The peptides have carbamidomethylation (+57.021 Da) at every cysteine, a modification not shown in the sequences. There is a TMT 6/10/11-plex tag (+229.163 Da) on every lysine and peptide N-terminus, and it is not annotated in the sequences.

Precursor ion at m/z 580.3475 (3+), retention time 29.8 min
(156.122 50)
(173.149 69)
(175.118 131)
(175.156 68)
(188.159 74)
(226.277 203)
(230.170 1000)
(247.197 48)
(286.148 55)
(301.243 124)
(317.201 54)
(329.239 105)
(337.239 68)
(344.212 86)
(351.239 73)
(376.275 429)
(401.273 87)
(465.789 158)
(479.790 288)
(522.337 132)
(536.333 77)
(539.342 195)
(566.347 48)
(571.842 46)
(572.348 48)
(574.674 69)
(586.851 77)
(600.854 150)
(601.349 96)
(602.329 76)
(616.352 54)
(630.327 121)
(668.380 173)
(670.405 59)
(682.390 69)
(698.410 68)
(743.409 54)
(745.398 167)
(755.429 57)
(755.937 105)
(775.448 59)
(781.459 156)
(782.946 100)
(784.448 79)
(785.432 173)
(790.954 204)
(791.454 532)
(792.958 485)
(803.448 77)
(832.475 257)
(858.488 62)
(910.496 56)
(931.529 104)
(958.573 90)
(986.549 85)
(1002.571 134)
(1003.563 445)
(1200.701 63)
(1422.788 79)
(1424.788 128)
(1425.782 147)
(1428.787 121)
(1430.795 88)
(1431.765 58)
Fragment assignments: 376.28 [y1 +K]; 539.34 [y2 +Y]; 668.38 [y3 +E]; 781.46 [y4 +L]; 910.50 [y5 +E]; 698.41 [y7(2+) +KQ]; 344.21 [b1 +N]; 351.24 [b2(2+) +K]; 958.57 [b4 +QE]; 479.79 [b4(2+)]; 536.33 [b5(2+) +L]; 1200.70 [b6 +E]; 600.85 [b6(2+)]; 682.39 [b7(2+) +Y]; 574.67 [precursor-NH3(3+)]; 230.17 [intact tag]
Top candidate: NKQELEYK (99%)
Precursor error: -1.6 ppm
Explained intensity: 34%
Backbone bonds with an ion: 7 of 7
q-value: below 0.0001
Protein match: A-kinase anchor protein 9 (AKAP9, Q99996)
Organism: Homo sapiens

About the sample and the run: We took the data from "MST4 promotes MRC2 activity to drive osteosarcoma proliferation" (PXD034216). Taxonomy: Homo sapiens. Experimental condition: strain: SaOS-2; material: osteosarcoma cells; tmt mix: MST4 overexpression and empty vector control, three replicates each. Proteins were subjected to digestion with trypsin. Instrument: Orbitrap Fusion (fragmentation by HCD).